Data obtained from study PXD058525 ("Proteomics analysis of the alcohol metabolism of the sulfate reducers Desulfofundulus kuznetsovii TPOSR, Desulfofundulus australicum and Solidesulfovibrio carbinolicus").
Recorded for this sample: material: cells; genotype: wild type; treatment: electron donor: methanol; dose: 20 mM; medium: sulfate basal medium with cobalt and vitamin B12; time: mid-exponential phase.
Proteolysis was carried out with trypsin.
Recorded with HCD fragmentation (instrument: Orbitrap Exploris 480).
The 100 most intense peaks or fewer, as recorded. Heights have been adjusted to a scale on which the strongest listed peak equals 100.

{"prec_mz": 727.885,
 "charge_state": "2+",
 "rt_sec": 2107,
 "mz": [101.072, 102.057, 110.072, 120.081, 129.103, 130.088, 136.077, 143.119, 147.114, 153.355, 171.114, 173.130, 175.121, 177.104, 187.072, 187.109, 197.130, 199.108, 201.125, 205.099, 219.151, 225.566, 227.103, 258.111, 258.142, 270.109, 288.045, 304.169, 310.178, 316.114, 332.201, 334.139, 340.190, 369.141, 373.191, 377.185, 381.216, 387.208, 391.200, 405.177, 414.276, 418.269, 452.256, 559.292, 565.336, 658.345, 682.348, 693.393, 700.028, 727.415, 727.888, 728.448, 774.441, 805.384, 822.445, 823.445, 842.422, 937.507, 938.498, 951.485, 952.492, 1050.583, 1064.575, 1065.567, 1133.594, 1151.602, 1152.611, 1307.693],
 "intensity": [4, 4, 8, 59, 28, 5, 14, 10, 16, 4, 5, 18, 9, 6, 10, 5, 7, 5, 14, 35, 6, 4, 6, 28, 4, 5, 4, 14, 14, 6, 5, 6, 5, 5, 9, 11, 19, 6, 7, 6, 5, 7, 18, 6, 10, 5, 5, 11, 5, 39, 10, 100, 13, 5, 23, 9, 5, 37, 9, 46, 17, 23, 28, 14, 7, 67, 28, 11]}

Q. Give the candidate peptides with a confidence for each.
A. FGVSLEEQLAAYK
Match confidence: 99%

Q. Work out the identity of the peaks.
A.
1151.602 → y10
120.081 → immonium F
951.485 → y8
205.099 → b2
1152.611 → y10 iso1
129.103 → y1-H2O
258.111 → internal-EQ
1064.575 → y9
822.445 → y7
381.216 → y3
173.130 → internal-SL-CO
452.256 → y4
952.492 → y8 iso1
147.114 → y1
310.178 → y2
201.125 → internal-SL
304.169 → b3
136.077 → immonium Y
1307.693 → y12
693.393 → y6
565.336 → y5
727.888 → precursor^2
823.445 → y7 iso1
373.191 → b4-H2O
391.200 → b4
1133.594 → y10-H2O
177.104 → a2
187.109 → internal-VS
130.088 → y1-NH3
102.057 → immonium E
101.072 → immonium Q

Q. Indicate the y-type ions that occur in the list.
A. y1, y2, y3, y4, y5, y6, y7, y8, y9, y10 and y12.

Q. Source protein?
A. Uncharacterized protein (C3Y92_14985, A0A4P6HQL6, Solidesulfovibrio carbinolicus), residues 7 to 19.

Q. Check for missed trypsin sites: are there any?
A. Missed cleavages: none.